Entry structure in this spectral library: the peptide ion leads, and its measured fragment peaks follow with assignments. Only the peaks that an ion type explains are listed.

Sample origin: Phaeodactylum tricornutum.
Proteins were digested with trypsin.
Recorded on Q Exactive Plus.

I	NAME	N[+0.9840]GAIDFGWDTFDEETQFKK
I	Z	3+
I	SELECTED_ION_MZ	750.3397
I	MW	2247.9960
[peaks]
(159.091, 64) [imm(W)]
(173.055, 100) [b2]
(201.123, 18) [int ID-28]
(216.094, 11) [a3]
(229.117, 18) [int ID]
(235.107, 31) [int DF-28]
(244.090, 86) [b3]
(263.102, 17) [int DF]
(275.208, 9) [y2]
(276.169, 10) [int FK]
(320.123, 14) [int DFG]
(359.132, 11) [int GWD]
(422.277, 12) [y3]
(506.200, 14) [int DFGW]
(651.385, 13) [y5]
(780.423, 12) [y6]
(815.873, 9) [y13^2]
(909.463, 14) [y7]
(1024.492, 28) [y8]
(1171.564, 24) [y9]
(1272.608, 22) [y10]
(1387.636, 31) [y11]
Confidence: good

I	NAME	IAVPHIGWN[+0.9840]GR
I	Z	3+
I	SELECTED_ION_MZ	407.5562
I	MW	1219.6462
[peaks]
(86.097, 100) [imm(L/I)]
(110.071, 13) [imm(H)]
(143.118, 30) [int AV-28]
(157.133, 5) [a2]
(171.113, 4) [int AV]
(175.118, 15) [y1]
(185.128, 5) [b2]
(197.128, 5) [int VP]
(207.124, 2) [int PH-28]
(223.155, 4) [int HI-28]
(232.140, 17) [y2]
(235.119, 19) [int PH]
(251.150, 6) [int HI]
(256.201, 5) [a3]
(347.165, 5) [y3]
(420.708, 11) [y7^2]
(469.232, 5) [y8^2]
(469.736, 6) [y8^2 13C]
(590.267, 11) [y5]
(703.349, 11) [y6]
Confidence: firm